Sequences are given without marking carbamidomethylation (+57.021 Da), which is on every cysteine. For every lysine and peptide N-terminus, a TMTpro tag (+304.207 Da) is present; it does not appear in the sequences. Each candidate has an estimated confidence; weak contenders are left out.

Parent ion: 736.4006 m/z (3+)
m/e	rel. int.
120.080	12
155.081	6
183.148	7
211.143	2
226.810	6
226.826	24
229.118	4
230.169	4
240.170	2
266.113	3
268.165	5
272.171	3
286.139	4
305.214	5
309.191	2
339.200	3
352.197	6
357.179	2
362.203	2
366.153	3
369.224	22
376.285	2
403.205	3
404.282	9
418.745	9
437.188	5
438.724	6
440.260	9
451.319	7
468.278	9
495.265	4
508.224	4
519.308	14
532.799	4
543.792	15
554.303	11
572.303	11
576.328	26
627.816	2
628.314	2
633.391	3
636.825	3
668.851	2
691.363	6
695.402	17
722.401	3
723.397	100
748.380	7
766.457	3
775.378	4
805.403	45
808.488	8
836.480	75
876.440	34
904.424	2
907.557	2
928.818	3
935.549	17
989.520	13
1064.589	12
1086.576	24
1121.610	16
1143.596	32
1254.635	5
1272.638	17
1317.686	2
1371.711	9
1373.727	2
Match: VDGFIVEGPLAGGHNAPPR
Certainty: 0.99
Chemical formula: C93[13C]7H156N26[15N]2O28
Calculated monoisotopic mass: 2206.1819 Da
Precursor mass error: -0.9 ppm
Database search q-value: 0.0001
Peaks accounted for: 120.08 F immonium; 155.08 internal-GP; 183.15 internal-PL-CO; 211.14 internal-PL; 229.12 internal-VE; 268.17 internal-GPL; 272.17 y2; 286.14 internal-VEG; 305.21 whole tag; 339.20 internal-GPLA; 352.20 y3-NH3; 366.15 internal-GGHN; 369.22 y3; 376.29 a1; 403.21 y8^2+; 404.28 b1; 438.72 y9^2+; 440.26 y4; 495.27 y10^2+; 519.31 b2; 543.79 y11^2+; 554.30 y5; 572.30 y12^2+; 576.33 b3; 627.82 y13-H2O^2+; 628.31 y13-NH3^2+; 636.83 y13^2+; 691.36 y6; 695.40 a4; 723.40 b4; 748.38 y7; 805.40 y8; 808.49 a5; 836.48 b5; 876.44 y9; 907.56 a6; 935.55 b6; 989.52 y10; 1064.59 b7; 1086.58 y11; 1121.61 b8; 1143.60 y12; 1254.64 y13-H2O; 1272.64 y13; 1371.71 y14

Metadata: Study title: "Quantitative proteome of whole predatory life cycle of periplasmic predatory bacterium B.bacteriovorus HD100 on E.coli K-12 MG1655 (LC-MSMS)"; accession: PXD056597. Species sampled: Bdellovibrio bacteriovorus HD100. The peptides come from proteins digested with trypsin. Recorded on Orbitrap Fusion Lumos.